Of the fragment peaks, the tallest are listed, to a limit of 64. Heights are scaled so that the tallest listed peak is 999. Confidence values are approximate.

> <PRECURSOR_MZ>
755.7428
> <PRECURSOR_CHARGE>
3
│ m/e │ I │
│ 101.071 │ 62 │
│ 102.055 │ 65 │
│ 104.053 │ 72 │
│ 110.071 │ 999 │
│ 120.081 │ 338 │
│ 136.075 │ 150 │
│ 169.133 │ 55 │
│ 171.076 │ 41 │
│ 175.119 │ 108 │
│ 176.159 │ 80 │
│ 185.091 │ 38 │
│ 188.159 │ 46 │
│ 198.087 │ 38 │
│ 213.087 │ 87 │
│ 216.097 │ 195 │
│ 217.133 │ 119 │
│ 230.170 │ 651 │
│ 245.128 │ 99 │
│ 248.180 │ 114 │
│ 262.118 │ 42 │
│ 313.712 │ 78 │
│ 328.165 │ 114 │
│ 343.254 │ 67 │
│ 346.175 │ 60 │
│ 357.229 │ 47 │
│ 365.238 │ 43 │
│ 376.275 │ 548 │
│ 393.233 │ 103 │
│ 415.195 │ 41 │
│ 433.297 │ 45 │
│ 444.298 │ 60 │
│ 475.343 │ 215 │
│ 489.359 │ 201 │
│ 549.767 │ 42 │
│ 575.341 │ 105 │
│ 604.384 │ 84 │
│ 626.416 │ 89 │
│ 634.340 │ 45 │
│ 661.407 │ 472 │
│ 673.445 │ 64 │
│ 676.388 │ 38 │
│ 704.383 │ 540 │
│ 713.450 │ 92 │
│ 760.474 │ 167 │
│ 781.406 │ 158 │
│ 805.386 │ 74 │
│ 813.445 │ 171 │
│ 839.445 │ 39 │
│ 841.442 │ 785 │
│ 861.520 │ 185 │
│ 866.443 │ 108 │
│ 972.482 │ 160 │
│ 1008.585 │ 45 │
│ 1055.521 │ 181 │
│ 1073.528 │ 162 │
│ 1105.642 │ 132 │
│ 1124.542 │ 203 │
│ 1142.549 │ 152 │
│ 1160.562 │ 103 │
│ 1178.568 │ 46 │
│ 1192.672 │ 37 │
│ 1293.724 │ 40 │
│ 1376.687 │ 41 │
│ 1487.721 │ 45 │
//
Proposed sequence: [TMT6plex]-TLMEHMTSPFTVGEVK[TMT6plex]
Conf.: confident, 98%
Other possibilities: nothing close
PTMs: a TMT 6/10/11-plex tag on the N-terminus and a TMT 6/10/11-plex tag on K16
Mass error: +5.1 ppm
From protein: cyclin-dependent kinase (NEMVEDRAFT_v1g105784, A7S5Y1)
Protein positions: 237-252
Organism: Nematostella vectensis
Observed mass: 2264.207 Da
Order not shown by the fragments: T1-L2
Matched peaks: 110.071 -> imm(H); 841.442 -> b5; 230.170 -> whole tag; 376.275 -> y1; 704.383 -> b4; 661.407 -> y4; 120.081 -> imm(F); 475.343 -> y2; 861.520 -> y6; 1055.521 -> b7-H2O; 813.445 -> a5; 760.474 -> y5; 1073.528 -> b7; 972.482 -> b6; 1142.549 -> b8-H2O; 1105.642 -> y8; 217.133 -> int PF-CO; 328.165 -> int PFT-H2O; 575.341 -> b3; 1160.562 -> b8; 245.128 -> int PF; 604.384 -> y3; 104.053 -> imm(M); 102.055 -> imm(E); 346.175 -> int PFT; 444.298 -> b2; 1008.585 -> y7; 1487.721 -> b11-H2O; 1293.724 -> y10; 676.388 -> a4; 185.091 -> int SP; 1192.672 -> y9

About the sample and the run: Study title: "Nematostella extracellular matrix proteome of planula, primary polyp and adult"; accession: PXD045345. Organism of origin: Nematostella vectensis. Conditions of this sample: material: decellularized mesoglea (extracellular matrix). Proteins were cut into peptides with trypsin. Mass spectrometer used: Q Exactive.